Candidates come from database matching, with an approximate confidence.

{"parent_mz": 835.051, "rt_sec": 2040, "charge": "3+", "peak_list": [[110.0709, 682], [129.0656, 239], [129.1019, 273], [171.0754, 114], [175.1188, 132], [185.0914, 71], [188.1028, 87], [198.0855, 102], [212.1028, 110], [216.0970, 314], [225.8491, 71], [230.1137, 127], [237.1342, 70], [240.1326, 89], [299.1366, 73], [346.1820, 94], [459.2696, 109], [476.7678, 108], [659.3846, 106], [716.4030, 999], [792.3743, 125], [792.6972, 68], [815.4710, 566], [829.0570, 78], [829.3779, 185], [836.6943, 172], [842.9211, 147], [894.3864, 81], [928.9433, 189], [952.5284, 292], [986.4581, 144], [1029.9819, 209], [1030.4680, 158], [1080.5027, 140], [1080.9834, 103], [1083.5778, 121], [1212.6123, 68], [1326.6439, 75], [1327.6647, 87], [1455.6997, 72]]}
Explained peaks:
110.0709,imm H
129.0656,b2+
175.1188,y1+
188.1028,TN-CO internal
198.0855,TN-H2O internal
212.1028,b3-H2O+
216.0970,TN internal
230.1137,b3+
237.1342,HV internal
346.1820,y3+
459.2696,y4+
476.7678,y9++
659.3846,y6+
716.4030,y7+
815.4710,y8+
829.0570,parent-H2O+++
829.3779,parent-NH3+++
842.9211,y15++
894.3864,b17++
928.9433,y17++
952.5284,y9+
986.4581,y18++
1029.9819,y19++
1080.5027,y20++
1083.5778,y10+
1212.6123,y11+
1326.6439,y12+
1455.6997,y13+
Proposed sequence: GATNTSN(+0.98)GDTKENEMHVGSLLNGR [99%]
Modified residues: deamidation on N7
Formula: C99H163N33O41S
Monoisotopic mass: 2502.1405 Da
Matched intensity: 80%
Cleavages seen: 18 of 23
Protein match: AT-rich interactive domain-containing protein 2 (ARID2, Q68CP9)
Residues: 1274-1297
Organism: Homo sapiens
Precursor neutral mass: 2502.131 Da
Order not shown by the fragments: G1-A2, G8-D9, T10-K11, S19-L20, N22-G23

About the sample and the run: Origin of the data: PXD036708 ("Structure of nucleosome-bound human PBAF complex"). The sample under study is from Homo sapiens. Recorded for this sample: strain: Expi293F; material: purified recombinant PBAF complex bound to acetylated nucleosome; treatment: DSS cross-linking with ADP-BeF3. The sample was digested using trypsin. MS2 spectra: HCD, acquired on Q Exactive.